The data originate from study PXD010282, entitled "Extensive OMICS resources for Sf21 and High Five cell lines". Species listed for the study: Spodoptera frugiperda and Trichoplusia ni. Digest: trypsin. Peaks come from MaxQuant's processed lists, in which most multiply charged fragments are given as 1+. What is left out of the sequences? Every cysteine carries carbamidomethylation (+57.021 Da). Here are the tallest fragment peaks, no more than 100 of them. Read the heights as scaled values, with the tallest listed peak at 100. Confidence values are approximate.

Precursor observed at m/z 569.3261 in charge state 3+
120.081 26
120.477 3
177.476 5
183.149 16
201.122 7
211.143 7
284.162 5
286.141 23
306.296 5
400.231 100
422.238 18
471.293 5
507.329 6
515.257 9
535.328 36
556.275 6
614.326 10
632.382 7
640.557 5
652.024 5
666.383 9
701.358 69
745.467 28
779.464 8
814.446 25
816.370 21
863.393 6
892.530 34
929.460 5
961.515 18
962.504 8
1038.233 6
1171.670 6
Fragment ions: y(3) (400.23) | y(4) (515.26) | y(5) (614.33) | y(6) (701.36) | y(7) (814.45) | y(8) (961.52) | y(10) (1171.67) | b(2) (211.14) | b(5) (535.33) | b(6) (632.38) | b(7) (745.47) | b(8) (892.53) | a(2) (183.15) | a(5) (507.33) | int. IS (201.12) | int. PPVQ (422.24) | F immonium (120.08)
First choice: LPPVQPIFISVDPQR
Chance of being right: 85%
Runners-up: LPPVQPLFISVDPQR (10%)
PTMs: none
Precursor mass error: +0.1 ppm
Intensity explained: 77%